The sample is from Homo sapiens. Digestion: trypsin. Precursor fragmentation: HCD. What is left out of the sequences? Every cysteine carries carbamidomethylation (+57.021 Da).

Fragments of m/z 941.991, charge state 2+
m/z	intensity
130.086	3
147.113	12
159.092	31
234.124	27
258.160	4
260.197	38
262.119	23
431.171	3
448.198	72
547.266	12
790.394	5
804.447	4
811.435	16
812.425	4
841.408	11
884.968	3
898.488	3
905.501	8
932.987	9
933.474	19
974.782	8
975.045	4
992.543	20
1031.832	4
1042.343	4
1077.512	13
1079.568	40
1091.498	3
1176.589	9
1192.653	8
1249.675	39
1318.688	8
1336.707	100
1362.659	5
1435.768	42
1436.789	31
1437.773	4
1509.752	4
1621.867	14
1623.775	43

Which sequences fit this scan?
NFWVSGLSSTTRATDLK, 99%

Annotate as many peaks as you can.
y1+ = 147.113 | y2+ = 260.197 | y8+ = 905.501 | y9+ = 992.543 | y10+ = 1079.568 | y11+ = 1192.653 | y12+ = 1249.675 | y13+ = 1336.707 | y14+ = 1435.768 | y15+ = 1621.867 | y15++ = 811.435 | y16++ = 884.968 | b2+ = 262.119 | b3+ = 448.198 | b4+ = 547.266 | b15+ = 1623.775 | y1-NH3+ = 130.086 | y13-H2O+ = 1318.688 | b3-NH3+ = 431.171 | a2+ = 234.124 | p-H2O++ = 932.987 | p-NH3++ = 933.474 | immonium W = 159.092

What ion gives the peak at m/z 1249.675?
What appears at m/z 1249.675 is y12+, namely the last 12 residues (GLSSTTRATDLK), charge 1+.

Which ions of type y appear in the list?
y1, y2, y8, y9, y10, y11, y12, y13, y14, y15 and y16.

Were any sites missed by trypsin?
The chain stayed uncut after R12, which makes 1.

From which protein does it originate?
Scaffold attachment factor B1 (SAFB, Q15424), residues 407 to 423.